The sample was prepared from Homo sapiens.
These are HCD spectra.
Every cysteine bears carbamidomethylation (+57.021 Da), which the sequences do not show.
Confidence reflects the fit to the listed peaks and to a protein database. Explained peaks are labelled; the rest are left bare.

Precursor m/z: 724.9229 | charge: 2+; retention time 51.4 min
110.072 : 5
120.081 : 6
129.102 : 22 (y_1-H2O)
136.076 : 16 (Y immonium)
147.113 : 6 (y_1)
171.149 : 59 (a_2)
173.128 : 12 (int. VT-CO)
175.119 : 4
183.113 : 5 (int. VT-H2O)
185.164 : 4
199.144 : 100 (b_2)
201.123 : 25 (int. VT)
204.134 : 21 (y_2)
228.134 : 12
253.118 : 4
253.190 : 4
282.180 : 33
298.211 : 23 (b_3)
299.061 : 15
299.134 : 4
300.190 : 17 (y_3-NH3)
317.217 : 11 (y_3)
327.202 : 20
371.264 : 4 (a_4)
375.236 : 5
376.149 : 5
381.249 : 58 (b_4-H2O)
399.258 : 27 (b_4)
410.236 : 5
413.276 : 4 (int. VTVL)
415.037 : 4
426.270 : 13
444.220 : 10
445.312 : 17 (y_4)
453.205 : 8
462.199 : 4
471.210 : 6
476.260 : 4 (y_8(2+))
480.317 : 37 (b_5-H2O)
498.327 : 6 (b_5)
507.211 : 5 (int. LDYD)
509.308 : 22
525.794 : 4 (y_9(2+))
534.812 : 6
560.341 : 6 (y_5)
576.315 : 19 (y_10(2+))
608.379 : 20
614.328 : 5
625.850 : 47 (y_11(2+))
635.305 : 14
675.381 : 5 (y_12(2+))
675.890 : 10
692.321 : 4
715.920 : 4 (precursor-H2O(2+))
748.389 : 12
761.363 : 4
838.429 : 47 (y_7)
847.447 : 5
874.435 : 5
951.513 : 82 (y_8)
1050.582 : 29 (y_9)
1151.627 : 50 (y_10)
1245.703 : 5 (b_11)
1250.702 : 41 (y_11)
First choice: VVVTVLDYDKIGK
How sure: low
Next best: VVVTVLDYDKLGK - low
Mass alone cannot separate the I and L versions.
Observed mass: 1447.831 Da